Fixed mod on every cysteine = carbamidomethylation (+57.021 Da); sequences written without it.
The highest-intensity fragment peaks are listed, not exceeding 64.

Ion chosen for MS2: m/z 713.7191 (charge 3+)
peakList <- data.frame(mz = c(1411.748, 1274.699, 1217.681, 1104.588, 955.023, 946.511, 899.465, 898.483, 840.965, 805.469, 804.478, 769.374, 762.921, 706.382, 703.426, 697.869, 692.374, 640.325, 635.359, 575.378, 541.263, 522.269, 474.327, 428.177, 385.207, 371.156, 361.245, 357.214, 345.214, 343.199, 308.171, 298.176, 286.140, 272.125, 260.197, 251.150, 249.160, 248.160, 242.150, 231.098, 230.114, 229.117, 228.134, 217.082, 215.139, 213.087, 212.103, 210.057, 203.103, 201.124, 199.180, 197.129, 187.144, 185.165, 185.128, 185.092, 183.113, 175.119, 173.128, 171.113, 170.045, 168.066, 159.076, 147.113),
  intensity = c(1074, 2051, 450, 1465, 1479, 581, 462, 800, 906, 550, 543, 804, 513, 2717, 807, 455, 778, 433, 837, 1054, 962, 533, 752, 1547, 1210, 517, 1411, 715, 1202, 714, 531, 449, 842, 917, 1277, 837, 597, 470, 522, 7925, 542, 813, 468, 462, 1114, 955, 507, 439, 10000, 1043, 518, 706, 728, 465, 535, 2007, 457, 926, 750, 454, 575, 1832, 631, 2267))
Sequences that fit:
1) TELDGVIHGLGNETQTLTIK (prob. 0.99)
Modified residues: none | Theoretical neutral mass: 2138.1219 Da | Precursor error: +6.3 ppm | Share of listed intensity explained: 71% | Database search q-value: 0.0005 | Source protein: Eukaryotic translation initiation factor 3 subunit D (eif-3.D, P30642) | Location: 402-421 | Precursor neutral mass: 2138.135 Da
Fragment ions: {"147.113": "y1", "171.113": "int(GL)", "187.144": "int(TL-CO)", "197.129": "int(TL-H2O)", "201.124": "int(LD-CO)", "203.103": "a2", "212.103": "int(TQ-H2O)", "213.087": "b2-H2O", "215.139": "int(TL)", "228.134": "int(GLG)", "229.117": "int(LD)", "230.114": "int(TQ)", "231.098": "b2", "251.150": "int(IH)", "260.197": "y2", "272.125": "int(DGV)", "286.140": "int(LDG)", "308.171": "int(IHG)", "343.199": "int(QTL)", "361.245": "y3", "385.207": "int(LDGV)", "474.327": "y4", "575.378": "y5", "697.869": "y13-NH3^2+", "703.426": "y6", "706.382": "y13^2+", "762.921": "y14^2+", "804.478": "y7", "840.965": "y16^2+", "898.483": "y17^2+", "946.511": "y18-NH3^2+", "955.023": "y18^2+", "1104.588": "y10", "1217.681": "y11", "1274.699": "y12", "1411.748": "y13"}

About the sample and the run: Organisms in this study: Caenorhabditis elegans and Homo sapiens. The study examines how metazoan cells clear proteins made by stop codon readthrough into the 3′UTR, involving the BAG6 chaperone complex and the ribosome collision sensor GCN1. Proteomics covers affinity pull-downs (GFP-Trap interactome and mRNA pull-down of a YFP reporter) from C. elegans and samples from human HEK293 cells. The enzyme used for digestion was trypsin. The mass spectrometer used was Q Exactive HF, with HCD as the fragmentation method.